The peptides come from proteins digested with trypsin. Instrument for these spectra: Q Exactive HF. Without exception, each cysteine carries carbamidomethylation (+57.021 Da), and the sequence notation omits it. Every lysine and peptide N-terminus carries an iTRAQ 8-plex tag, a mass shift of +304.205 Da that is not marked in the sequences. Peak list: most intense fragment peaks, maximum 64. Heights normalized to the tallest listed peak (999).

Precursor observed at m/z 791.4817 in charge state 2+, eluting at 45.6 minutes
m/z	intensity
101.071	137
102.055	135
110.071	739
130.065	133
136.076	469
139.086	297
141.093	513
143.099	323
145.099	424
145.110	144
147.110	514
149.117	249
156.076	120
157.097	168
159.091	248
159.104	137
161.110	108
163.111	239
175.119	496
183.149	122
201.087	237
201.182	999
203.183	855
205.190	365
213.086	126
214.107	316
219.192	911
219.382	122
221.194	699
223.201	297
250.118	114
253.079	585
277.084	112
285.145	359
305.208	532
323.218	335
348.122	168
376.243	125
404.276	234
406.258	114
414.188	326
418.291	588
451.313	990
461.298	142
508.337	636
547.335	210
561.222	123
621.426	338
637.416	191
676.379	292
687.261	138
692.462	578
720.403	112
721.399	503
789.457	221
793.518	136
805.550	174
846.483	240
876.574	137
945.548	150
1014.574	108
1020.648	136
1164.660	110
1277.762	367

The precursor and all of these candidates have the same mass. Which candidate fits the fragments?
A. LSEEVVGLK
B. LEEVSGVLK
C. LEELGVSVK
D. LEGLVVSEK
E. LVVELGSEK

It is C, LEELGVSVK. Tally of matched b and y ions: 4 for A, 5 for B, 10 for C, 4 for D and 3 for E.

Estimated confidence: 99%
Fragment matches: 102.06 (E immonium), 305.21 (whole tag), 418.29 (b1), 451.31 (y1), 547.34 (b2), 637.42 (y3), 676.38 (b3), 789.46 (b4), 793.52 (y5), 846.48 (b5), 945.55 (b6), 1014.57 (b7-H2O), 1164.66 (y8)